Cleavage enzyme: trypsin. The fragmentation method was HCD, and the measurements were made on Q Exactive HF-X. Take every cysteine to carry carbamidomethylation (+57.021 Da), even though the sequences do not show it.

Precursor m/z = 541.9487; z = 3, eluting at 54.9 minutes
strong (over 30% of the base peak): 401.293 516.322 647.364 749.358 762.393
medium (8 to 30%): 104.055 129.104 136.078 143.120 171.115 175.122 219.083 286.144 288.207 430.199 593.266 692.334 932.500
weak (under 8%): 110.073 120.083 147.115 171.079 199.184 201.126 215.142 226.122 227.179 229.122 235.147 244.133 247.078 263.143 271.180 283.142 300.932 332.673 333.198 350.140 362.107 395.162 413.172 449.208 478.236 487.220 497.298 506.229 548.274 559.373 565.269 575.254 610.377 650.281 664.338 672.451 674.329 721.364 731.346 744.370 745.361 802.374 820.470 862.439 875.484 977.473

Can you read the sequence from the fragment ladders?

Converting the precursor at m/z 541.9487 (3+) to neutral mass gives 1622.824 Da.

In the y series, reading runs from the C-terminus and begins at water plus a proton (19.018):
y1 175.122: +156.104 = R
y2 288.207: +113.085 = L/I
y3 401.293: +113.086 = L/I
y4 516.322: +115.029 = D
y5 647.364: +131.042 = M
y6 762.393: +115.029 = D
y7 875.484: +113.091 = L/I
y8 932.500: +57.016 = G
Beyond the last y ion, up to the whole peptide (MH+): 691.33 = a stretch of undetermined residues

b series, read from the N-terminus, starting from a proton (1.007):
b2 244.133: +243.126 = a gap that could be D + K, or R + S
b? 430.199: +186.066 = a gap that could be W, or A + D, or E + G
b? 593.266: +163.067 = Y
b? 692.334: +99.068 = V
b? 749.358: +57.024 = G
b? 862.439: +113.081 = L/I
b? 977.473: +115.034 = D

The steps fix [243.126 Da][186.066 Da]YVGLDMDLLR, where a mass stands for residues that they leave open. L stands for leucine or isoleucine, which have the same mass.

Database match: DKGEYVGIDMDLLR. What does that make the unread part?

243.126 = DK (calculated 243.122)
186.066 = GE (calculated 186.064)
Its calculated mass is 1622.797 Da, and the precursor gives 1622.824.

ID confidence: 99%
Marked peaks: Imm-M = 104.055 | Imm-Y = 136.078 | int. GI-CO = 143.120 | int. GI = 171.115 | y1+ = 175.122 | int. LL-CO = 199.184 | int. ID-CO = 201.126 | int. DM-CO = 219.083 | b2-H2O+ = 226.122 | int. LL = 227.179 | int. ID = 229.122 | int. YV-CO = 235.147 | b2+ = 244.133 | int. DM = 247.078 | int. YV = 263.143 | y2-NH3+ = 271.180 | b3-H2O+ = 283.142 | int. GID = 286.144 | y2+ = 288.207 | int. GEY = 350.140 | int. DMD = 362.107 | y3+ = 401.293 | b4-NH3+ = 413.172 | b4+ = 430.199 | int. GEYV = 449.208 | int. KGEY = 478.236 | y4+ = 516.322 | a5+ = 565.269 | b5-H2O+ = 575.254 | b5+ = 593.266 | y5+ = 647.364 | a6+ = 664.338 | b6-H2O+ = 674.329 | b6+ = 692.334 | a7+ = 721.364 | b7-H2O+ = 731.346 | y6-NH3+ = 745.361 | b7+ = 749.358 | y6+ = 762.393 | b8+ = 862.439 | y7+ = 875.484 | y8+ = 932.500 | b9+ = 977.473